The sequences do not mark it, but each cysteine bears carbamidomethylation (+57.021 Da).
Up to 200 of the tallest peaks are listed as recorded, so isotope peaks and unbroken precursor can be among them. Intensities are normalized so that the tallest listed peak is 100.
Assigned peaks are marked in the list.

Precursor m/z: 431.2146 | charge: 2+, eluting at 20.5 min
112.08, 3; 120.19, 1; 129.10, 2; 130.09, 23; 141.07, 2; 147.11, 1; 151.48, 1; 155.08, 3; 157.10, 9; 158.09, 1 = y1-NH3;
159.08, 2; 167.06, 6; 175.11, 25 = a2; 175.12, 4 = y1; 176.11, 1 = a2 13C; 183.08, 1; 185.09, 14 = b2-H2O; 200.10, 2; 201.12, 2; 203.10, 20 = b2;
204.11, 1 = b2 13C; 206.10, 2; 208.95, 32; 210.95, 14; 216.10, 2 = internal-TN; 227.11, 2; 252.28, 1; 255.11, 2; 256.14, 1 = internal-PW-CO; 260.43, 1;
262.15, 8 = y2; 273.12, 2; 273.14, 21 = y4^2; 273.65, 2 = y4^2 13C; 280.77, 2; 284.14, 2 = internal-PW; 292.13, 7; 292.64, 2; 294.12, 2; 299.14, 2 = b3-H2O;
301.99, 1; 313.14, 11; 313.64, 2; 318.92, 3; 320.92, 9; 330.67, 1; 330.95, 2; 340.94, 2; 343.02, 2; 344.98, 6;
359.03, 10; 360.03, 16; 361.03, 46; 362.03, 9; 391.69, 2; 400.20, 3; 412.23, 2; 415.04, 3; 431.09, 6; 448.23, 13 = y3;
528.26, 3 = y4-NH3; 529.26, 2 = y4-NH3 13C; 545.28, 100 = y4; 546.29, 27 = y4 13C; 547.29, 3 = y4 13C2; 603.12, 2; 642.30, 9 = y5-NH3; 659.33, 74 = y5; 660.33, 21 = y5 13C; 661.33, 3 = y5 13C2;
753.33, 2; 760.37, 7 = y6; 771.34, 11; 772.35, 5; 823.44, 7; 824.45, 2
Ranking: {"TTNPWSR": 0.99}
Formula: C37H56N12O12
Calculated monoisotopic mass: 860.4141 Da
Explained intensity: 56%
Protein's organism: Homo sapiens
Precursor neutral mass: 860.415 Da
Order taken from the database: none

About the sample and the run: The sample derives from Homo sapiens. MS/MS fragmentation: HCD.